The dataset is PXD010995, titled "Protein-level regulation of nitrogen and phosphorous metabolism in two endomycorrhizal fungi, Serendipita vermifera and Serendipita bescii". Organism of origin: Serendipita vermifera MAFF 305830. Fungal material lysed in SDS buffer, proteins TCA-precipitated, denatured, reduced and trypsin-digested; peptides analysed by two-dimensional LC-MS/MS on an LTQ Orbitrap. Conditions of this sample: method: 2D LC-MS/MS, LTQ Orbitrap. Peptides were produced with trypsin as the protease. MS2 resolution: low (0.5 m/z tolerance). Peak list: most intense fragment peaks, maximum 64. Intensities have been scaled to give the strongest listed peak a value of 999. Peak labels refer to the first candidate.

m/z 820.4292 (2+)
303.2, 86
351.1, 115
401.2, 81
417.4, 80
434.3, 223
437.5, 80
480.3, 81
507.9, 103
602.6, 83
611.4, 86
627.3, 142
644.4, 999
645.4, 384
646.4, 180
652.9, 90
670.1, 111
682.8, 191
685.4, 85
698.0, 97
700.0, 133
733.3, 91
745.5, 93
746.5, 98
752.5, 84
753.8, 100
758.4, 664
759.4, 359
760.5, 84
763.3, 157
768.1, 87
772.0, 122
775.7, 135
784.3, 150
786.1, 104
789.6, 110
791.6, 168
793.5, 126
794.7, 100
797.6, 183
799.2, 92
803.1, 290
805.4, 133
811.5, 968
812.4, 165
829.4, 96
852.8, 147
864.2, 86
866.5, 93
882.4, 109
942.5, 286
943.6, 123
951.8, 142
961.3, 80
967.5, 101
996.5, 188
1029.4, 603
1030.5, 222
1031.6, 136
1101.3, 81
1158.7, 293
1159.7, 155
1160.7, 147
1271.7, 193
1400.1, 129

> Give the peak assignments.
303.2: y2 +QR; 434.3: y3 +M; 644.4: y5 +PI; 758.4: y6 +N; 829.4: y7 +A; 942.5: y8 +I; 1029.4: y9 +S; 1158.7: y10 +E; 1271.7: y11 +L; 611.4: b5; 882.4: b8 +SIA; 996.5: b9 +N; 351.1: b3-18; 793.5: b7-18; 627.3: y5-17 or y11-18^2; 811.5: precursor-18^2; 645.4: y5 13C; 759.4: y6 13C; 943.6: y8 13C; 1030.5: y9 13C; 1159.7: y10 13C

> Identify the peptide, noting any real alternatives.
[Gln->pyro-Glu]-QKELESIANPIMQR
How sure: very strong

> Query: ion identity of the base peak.
The ion observed at m/z 644.4 is y5. It represents the last 5 residues (PIMQR), charge 1+.

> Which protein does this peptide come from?
Transcriptional coregulator SSA1 (M408DRAFT_14736, A0A0C2X286), residues 594 to 607.

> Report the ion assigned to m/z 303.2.
For m/z 303.2, the assignment is y2: the last 2 residues (QR), charge 1+.